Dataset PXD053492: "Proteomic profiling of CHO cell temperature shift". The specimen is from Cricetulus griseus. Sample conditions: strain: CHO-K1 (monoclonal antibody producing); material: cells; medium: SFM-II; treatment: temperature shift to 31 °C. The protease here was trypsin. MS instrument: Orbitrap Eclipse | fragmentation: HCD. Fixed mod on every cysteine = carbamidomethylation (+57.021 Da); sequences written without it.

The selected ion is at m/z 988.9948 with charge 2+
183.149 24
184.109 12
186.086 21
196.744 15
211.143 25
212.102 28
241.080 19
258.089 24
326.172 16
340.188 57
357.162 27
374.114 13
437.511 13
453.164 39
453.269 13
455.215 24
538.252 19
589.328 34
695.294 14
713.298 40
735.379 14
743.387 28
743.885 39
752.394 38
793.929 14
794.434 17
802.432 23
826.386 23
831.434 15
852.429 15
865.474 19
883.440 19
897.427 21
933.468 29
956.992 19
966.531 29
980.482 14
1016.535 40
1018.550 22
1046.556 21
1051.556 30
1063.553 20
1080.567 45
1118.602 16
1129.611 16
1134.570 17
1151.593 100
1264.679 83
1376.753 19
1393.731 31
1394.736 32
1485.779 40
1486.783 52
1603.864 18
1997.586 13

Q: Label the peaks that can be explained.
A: 589.328 y(5); 752.394 y(6) +Y; 865.474 y(7) +L; 966.531 y(8) +T; 1080.567 y(9) +N; 1151.593 y(10) +A; 1264.679 y(11) +L; 1393.731 y(12) +E; 1603.864 y(14) +PL; 802.432 y(14)²⁺; 374.114 b(3) +EED; 713.298 b(6) +PLE; 826.386 b(7) +L; 897.427 b(8) +A; 735.379 y(6)-NH3; 1063.553 y(9)-NH3; 1134.570 y(10)-NH3; 793.929 y(14)-NH3²⁺; 241.080 b(2)-H2O; 453.164 b(4)-H2O; 695.294 b(6)-H2O; 980.482 p-NH3²⁺; 183.149 int. PL-CO; 186.086 int. AN; 211.143 int. PL; 326.172 int. DPL; 340.188 int. PLE; 453.269 int. PLEL; 455.215 int. EDPL; 794.434 y(14)-NH3²⁺+i; 1394.736 y(12)+i

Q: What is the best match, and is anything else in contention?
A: EEDPLELANTLYNNTIK
ID confidence: 0.99

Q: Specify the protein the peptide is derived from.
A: Deoxyribonuclease TATDN1 (A0A8C2LS11), residues 276 to 292; number of other genes with the same peptide: 1.

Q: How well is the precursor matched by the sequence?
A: The calculated m/z equals 988.9942; accordingly, the error equals +0.6 ppm.